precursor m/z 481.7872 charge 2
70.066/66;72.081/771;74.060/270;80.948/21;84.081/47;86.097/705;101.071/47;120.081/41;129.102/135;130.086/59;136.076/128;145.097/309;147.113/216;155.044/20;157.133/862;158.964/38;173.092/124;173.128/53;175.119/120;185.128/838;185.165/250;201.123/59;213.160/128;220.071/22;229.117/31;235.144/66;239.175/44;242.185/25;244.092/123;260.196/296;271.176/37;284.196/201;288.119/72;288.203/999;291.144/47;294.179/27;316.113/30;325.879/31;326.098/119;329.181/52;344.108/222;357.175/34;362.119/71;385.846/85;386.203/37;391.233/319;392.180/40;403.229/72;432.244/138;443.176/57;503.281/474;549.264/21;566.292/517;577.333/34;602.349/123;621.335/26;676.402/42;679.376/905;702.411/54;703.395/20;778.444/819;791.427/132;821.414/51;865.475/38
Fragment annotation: {"175.119": "y1 +R", "288.203": "y2 +L", "403.229": "y3 +D", "566.292": "y4 +Y", "679.376": "y5 +L", "778.444": "y6 +V", "185.128": "b2 +AL", "284.196": "b3 +V", "271.176": "y2-NH3", "386.203": "y3-NH3", "549.264": "y4-NH3", "157.133": "a2", "185.165": "int LV-CO", "201.123": "int DL-CO", "213.160": "int LV", "229.117": "int DL", "392.180": "int LYD", "72.081": "imm V", "86.097": "imm L/I", "136.076": "imm Y"}
Best match: ALVLYDLR (99%)
Chemical formula: C45H75N11O12 | Monoisotopic mass: 961.5597 Da | Precursor mass error: +0.2 ppm | Bonds covered: 6 of 7 | Measured neutral mass: 961.560 Da

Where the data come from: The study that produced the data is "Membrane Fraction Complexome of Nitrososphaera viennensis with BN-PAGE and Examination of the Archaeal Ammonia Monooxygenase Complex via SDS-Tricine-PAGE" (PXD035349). Organism of origin: Nitrososphaera viennensis EN76. Conditions of this sample: strain: EN76; material: membrane fraction; medium: freshwater medium with ammonium chloride and pyruvate; setting: continuous bioreactor culture; extract: n-dodecyl-beta-D-maltoside solubilised membrane proteins, gel bands. Proteolysis was carried out with trypsin. The mass spectrometer used for acquisition was Q Exactive HF. Multiply charged fragments may be listed at their singly charged m/z, since the data were charge-deconvoluted.